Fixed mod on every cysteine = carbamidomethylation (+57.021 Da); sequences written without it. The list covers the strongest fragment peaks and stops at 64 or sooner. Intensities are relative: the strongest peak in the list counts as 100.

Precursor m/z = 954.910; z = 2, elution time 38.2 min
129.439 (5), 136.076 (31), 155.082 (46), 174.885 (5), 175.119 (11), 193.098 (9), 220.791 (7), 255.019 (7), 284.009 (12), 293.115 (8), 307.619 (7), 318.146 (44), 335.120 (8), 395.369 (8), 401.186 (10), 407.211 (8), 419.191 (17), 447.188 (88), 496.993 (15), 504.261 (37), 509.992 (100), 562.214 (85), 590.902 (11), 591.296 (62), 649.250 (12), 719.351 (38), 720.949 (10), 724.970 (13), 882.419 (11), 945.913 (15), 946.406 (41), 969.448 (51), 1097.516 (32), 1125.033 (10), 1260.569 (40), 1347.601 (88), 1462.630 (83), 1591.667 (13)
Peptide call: PGYEN[+0.9840]SYQSYQSPTMR, very strong, 99%
PTMs: deamidation on N5 | Formula: C82H117N21O30S | From protein: Protein transport protein Sec16B (SEC16B, Q96JE7) | Precursor neutral mass: 1907.805 Da
Peaks accounted for: {"136.08": "immonium Y", "155.08": "b2", "175.12": "y1", "293.12": "int(YE)", "318.15": "b3", "407.21": "y3", "419.19": "a4", "447.19": "b4", "504.26": "y4", "562.21": "b5", "591.30": "y5", "649.25": "b6", "719.35": "y6", "882.42": "y7", "945.91": "p-18^2+", "946.41": "p-17^2+", "969.45": "y8", "1097.52": "y9", "1260.57": "y10", "1347.60": "y11", "1462.63": "y12", "1591.67": "y13"}

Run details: The biological source of the sample is Homo sapiens. The peptides come from proteins digested with trypsin. Fragmentation was done with HCD.